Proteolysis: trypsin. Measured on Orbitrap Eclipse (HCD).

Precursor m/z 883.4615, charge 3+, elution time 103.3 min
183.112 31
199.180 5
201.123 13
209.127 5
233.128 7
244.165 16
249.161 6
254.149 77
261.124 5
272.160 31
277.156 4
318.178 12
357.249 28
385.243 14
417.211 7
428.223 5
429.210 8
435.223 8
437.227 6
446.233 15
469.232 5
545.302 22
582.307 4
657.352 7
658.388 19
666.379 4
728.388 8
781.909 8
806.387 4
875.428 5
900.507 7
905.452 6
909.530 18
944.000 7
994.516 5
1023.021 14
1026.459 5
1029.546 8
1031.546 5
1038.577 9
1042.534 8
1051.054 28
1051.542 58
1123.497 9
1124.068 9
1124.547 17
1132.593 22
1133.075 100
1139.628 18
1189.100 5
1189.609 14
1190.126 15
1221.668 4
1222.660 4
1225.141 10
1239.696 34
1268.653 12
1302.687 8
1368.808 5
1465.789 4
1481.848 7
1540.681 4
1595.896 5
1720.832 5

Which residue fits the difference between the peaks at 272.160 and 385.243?
That is a gap of 113.083, so it matches leucine or isoleucine (L/I) (residue mass 113.084).

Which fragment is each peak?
{"b2-H2O": 183.112, "b2": 201.123, "a3": 244.165, "internal IY-CO": 249.161, "b3-H2O": 254.149, "b3": 272.160, "internal IY": 277.156, "y3": 318.178, "a4": 357.249, "b4": 385.243, "y4-H2O": 428.223, "y4-NH3": 429.210, "internal SAIY": 435.223, "y4": 446.233, "internal PIEE": 469.232, "y5": 545.302, "y6": 658.388, "y8": 900.507, "y9": 1029.546, "y19-NH3²⁺": 1042.534, "y19²⁺": 1051.054, "y20-NH3²⁺": 1124.068, "y20²⁺": 1132.593, "y21²⁺": 1189.100, "y21²⁺ M+1": 1189.609, "y11-H2O": 1221.668, "y11-NH3": 1222.660, "y11": 1239.696, "y13": 1481.848}

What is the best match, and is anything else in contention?
1) LSAIYGGTC(cam)MLNKPIEEIIVQNGK (0.99)

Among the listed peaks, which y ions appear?
y3, y4, y5, y6, y8, y9, y11, y13, y19, y20 and y21.

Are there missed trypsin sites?
It has none.

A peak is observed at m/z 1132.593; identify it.
The peak at m/z 1132.593 is assigned to y20²⁺, which represents the last 20 residues (YGGTCMLNKPIEEIIVQNGK), charge 2+.